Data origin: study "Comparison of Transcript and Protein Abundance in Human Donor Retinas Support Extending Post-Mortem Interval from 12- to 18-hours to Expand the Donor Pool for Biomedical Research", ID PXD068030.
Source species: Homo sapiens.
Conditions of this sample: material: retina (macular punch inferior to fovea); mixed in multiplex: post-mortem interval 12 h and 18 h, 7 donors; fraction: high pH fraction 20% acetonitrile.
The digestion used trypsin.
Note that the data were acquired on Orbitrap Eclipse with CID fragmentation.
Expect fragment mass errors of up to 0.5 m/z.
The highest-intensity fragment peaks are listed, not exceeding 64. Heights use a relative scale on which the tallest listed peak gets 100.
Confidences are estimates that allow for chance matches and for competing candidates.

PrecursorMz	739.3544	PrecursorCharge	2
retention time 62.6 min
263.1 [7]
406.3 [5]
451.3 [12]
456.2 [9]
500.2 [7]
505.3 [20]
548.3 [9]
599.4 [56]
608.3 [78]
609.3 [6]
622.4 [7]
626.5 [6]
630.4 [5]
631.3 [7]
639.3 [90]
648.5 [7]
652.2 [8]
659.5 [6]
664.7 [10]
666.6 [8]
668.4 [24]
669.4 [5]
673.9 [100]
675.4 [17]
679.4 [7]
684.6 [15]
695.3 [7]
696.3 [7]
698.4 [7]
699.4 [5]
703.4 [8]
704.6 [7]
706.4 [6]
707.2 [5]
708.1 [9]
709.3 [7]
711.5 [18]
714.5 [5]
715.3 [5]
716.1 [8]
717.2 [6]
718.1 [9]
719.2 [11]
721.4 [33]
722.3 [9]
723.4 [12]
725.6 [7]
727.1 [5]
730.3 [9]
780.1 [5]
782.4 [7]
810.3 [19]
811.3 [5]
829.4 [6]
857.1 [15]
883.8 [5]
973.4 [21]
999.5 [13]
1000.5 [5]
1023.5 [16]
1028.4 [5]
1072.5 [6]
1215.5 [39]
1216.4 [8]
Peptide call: [TMTpro]-TVYGGGC[Carbamidomethyl]SEML
Certainty: very strong
Also possible: none
Chemical formula: C56[13C]7H101N13[15N]2O21S2 | Precursor error: +2.0 ppm | Explained intensity: 32% | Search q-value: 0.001 | From protein: T-complex protein 1 subunit beta (CCT2, P78371) | Location: 406-416 | Specificity: one end was not made by the enzyme
Annotation: 263.1: y2, 639.3: y5, 696.3: y6, 810.3: y8, 973.4: y9, 1072.5: y10, 406.3: b1, 505.3: b2, 668.4: b3, 782.4: b5, 999.5: b7, 1215.5: b9, 730.3: parent-H2O²⁺, 669.4: b3+i, 811.3: y8+i, 1000.5: b7+i, 1216.4: b9+i